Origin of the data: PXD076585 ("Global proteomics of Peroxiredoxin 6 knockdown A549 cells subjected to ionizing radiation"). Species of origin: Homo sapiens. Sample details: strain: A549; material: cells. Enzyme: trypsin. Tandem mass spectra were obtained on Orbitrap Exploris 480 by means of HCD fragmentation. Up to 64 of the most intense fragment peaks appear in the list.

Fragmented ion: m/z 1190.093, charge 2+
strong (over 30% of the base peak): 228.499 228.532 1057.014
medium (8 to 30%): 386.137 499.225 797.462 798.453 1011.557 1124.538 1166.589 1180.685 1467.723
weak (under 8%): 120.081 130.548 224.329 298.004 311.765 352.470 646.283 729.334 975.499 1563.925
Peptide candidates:
1. IGMEIM[Oxidation]SYQIWVDYINFLK (outside chance)
2. IGM[Oxidation]EIMSYQIWVDYINFLK (outside chance)
Measured neutral mass: 2378.171 Da
Interpreted peaks (best match): 797.462 y6; 1124.538 y18-H2O²⁺; 1467.723 b12; 1011.557 y8; 120.081 imm F